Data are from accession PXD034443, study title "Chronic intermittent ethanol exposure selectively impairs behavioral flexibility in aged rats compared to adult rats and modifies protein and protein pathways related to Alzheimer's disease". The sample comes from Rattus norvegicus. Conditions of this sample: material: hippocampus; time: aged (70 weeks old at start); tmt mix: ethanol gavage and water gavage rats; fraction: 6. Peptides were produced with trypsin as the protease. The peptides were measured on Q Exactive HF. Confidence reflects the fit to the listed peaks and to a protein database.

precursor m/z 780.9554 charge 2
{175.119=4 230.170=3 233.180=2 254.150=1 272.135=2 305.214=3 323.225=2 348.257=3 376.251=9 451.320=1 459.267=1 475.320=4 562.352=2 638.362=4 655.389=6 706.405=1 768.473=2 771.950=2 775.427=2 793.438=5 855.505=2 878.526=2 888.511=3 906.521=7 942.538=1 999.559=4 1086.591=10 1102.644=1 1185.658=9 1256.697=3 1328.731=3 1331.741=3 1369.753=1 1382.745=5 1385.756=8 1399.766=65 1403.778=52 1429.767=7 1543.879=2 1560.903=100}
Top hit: [TMTpro]-AVSGSSLPVGINR, 99%
Molecular formula: C61[13C]7H118N18[15N]2O21 | Calculated mass: 1559.8956 Da | Explained intensity: 55% | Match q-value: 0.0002 | Order not fixed by the main ion series: P8-V9, G10-N12
Identified fragments: y1+ (175.119) | internal PVG (254.150) | y2-NH3+ (272.135) | whole tag (305.214) | a1+ (348.257) | b1+ (376.251) | y4+ (459.267) | b2+ (475.320) | b3+ (562.352) | y6-NH3+ (638.362) | y6+ (655.389) | b5+ (706.405) | y7+ (768.473) | prec-H2O++ (771.950) | b6-H2O+ (775.427) | b6+ (793.438) | y8+ (855.505) | a7+ (878.526) | b7-H2O+ (888.511) | b7+ (906.521) | y9+ (942.538) | y10+ (999.559) | y11+ (1086.591) | b9+ (1102.644) | y12+ (1185.658) | b12-NH3+ (1369.753) | prec+ (1560.903)